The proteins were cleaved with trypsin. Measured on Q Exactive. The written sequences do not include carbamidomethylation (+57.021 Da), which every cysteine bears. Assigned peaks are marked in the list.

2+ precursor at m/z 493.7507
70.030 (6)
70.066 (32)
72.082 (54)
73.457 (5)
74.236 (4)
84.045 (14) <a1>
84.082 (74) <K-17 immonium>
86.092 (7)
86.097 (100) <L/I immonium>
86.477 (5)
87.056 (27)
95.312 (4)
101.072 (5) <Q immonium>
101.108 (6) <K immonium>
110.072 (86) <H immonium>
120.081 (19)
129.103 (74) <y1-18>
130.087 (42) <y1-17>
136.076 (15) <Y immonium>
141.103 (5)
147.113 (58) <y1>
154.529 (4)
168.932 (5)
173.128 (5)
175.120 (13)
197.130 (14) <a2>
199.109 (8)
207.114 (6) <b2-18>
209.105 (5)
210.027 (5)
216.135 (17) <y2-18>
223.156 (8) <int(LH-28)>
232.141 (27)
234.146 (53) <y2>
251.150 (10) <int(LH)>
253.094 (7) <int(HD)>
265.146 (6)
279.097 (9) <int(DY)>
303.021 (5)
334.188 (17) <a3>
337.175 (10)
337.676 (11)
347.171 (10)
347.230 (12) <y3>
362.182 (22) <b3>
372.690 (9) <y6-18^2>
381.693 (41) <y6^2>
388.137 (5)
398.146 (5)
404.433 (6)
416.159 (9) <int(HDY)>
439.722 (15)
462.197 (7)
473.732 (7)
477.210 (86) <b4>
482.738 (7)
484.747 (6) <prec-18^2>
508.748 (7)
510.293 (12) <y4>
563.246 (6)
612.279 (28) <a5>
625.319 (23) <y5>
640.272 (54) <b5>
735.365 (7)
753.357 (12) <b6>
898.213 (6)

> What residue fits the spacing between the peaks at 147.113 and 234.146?
Subtraction gives 87.033, which matches the residue mass of serine (S) (87.032).

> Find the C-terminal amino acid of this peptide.
It is lysine (K).

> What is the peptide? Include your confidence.
(pyro)-QLHDYLSK
Conf.: 0.99

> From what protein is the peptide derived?
Uncharacterized protein (FUG_LOCUS407377, A0A4U9EZ64, Gibberella zeae), residues 20 to 27.

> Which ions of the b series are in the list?
b3, b4, b5 and b6.

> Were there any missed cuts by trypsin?
Count: 0.